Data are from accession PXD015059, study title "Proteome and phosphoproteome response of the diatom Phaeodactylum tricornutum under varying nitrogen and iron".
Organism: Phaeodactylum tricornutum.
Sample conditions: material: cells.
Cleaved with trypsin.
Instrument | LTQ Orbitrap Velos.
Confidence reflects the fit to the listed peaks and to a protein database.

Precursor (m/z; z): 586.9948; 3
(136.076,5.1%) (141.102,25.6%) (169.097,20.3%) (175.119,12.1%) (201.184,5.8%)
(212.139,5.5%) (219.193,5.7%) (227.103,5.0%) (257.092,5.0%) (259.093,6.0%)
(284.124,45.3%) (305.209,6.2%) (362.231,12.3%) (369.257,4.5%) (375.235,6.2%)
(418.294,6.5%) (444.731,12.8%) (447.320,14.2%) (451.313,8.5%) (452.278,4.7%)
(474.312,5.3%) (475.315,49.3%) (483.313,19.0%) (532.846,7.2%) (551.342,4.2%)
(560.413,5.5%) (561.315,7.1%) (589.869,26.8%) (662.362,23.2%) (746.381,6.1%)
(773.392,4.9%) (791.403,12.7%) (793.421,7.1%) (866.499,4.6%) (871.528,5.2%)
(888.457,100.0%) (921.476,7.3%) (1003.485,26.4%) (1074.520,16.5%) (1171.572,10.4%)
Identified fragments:
* 175.119 = y1
* 375.235 = y3
* 561.315 = y4
* 662.362 = y5
* 791.403 = y6
* 888.457 = y7
* 444.731 = y7++
* 1003.485 = y8
* 1074.520 = y9
* 1171.572 = y10
* 362.231 = b1
* 475.315 = b2
* 773.392 = y6-H2O
* 447.320 = a2
* 560.413 = a3
* 141.102 = int(PA-CO)
* 169.097 = int(PA)
* 227.103 = int(PE)
* 284.124 = int(PAD)
Top hit: (+304.21)-GLIPADPETWSIR, probability 0.99
Precursor error: +0.4 ppm
Bonds covered: 11 of 12
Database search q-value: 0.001
Protein match: Lutein deficient 1-like protein (LUT1-1, B7GCY2)
Taxon: Phaeodactylum tricornutum
Observed mass: 1757.963 Da
Order not shown by the fragments: S11-I12